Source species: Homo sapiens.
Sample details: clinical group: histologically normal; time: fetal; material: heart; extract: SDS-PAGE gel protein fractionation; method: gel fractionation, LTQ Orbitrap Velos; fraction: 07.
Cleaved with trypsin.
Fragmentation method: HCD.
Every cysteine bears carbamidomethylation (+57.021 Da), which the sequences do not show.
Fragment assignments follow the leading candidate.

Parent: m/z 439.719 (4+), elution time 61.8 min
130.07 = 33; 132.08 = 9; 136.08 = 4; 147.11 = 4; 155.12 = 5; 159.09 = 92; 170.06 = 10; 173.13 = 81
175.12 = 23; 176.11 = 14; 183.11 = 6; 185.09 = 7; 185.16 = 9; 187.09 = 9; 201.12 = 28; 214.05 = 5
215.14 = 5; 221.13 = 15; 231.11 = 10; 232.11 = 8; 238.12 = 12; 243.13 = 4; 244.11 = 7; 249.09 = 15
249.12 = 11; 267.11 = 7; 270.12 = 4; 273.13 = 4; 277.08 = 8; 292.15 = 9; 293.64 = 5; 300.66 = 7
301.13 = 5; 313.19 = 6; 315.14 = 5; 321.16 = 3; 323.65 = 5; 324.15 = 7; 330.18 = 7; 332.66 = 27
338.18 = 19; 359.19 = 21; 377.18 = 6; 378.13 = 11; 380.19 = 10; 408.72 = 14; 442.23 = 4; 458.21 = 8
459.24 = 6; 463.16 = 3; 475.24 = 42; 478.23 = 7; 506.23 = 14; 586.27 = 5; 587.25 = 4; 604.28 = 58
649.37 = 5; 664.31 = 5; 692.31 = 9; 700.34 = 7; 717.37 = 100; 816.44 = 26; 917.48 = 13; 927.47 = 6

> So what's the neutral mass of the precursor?
By the relation M = (m/z − 1.00728) × 4, M is 1754.847 Da.

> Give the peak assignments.
- 175.12: y1
- 338.18: y2
- 475.24: y3
- 238.12: y3^2+
- 604.28: y4
- 717.37: y5
- 359.19: y5^2+
- 816.44: y6
- 408.72: y6^2+
- 917.48: y7
- 459.24: y7^2+
- 377.18: b3
- 506.23: b4
- 692.31: b5
- 321.16: y2-NH3
- 458.21: y3-NH3
- 586.27: y4-H2O
- 587.25: y4-NH3
- 293.64: y4-H2O^2+
- 700.34: y5-NH3
- 313.19: b3-CH4SO
- 442.23: b4-CH4SO
- 478.23: a4
- 664.31: a5
- 173.13: TV-CO internal
- 183.11: TV-H2O internal
- 201.12: TV internal
- 215.14: LE-CO internal
- 221.13: FT-CO internal
- 231.11: FT-H2O internal
- 243.13: LE internal
- 249.09: TM[Oxidation] internal
- 249.12: FT internal
- 267.11: EH internal
- 273.13: HY-CO internal
- 277.08: M[Oxidation]E internal
- 301.13: HY internal
- 378.13: TM[Oxidation]E internal
- 380.19: LEH internal
- 463.16: M[Oxidation]EW internal
- 136.08: immonium Y
- 159.09: immonium W

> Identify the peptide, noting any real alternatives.
KTM[Oxidation]EWFTVLEHYR
Posterior probability: 0.99
Close rivals: none in contention

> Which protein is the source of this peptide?
Myosin-binding protein C, cardiac-type (MYBPC3, Q14896), residues 1108 to 1120.

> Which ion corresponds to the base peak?
Ion y5 is the peak at m/z 717.37: the last 5 residues (LEHYR), charge 1+.